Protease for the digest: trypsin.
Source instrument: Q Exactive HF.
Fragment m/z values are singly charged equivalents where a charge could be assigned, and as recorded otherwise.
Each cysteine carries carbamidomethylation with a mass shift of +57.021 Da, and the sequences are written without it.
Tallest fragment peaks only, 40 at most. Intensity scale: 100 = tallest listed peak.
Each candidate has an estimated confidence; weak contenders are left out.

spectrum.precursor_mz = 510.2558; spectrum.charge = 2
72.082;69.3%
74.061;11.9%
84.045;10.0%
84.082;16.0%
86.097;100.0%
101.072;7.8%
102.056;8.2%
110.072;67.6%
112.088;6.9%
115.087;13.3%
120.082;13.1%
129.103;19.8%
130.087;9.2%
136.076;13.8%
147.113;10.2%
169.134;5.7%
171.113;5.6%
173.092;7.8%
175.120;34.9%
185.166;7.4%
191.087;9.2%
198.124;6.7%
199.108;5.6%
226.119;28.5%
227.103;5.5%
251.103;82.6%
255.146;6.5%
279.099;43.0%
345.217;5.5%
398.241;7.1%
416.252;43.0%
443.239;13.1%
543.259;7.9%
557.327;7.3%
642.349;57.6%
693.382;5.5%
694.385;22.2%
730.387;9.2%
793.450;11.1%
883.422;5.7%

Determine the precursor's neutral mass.
A neutral mass of 1018.497 Da follows from (m/z − 1.00728) × 2.

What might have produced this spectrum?
DYVPEPTAK (prob. 99%)

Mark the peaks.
{"72.082": "imm V", "74.061": "imm T", "84.045": "imm E-H2O", "84.082": "imm K-NH3", "102.056": "imm E", "129.103": "y1-H2O", "130.087": "y1-NH3", "136.076": "imm Y", "147.113": "y1", "171.113": "int(PT-CO)", "173.092": "int(TA)", "199.108": "int(PT)", "227.103": "int(PE)", "251.103": "a2", "279.099": "b2", "398.241": "y4-H2O", "416.252": "y4", "642.349": "y6"}

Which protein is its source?
DNA integrity scanning protein DisA (disA, A0ABY3Z5Z6), residues 230 to 238.

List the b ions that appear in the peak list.
b2.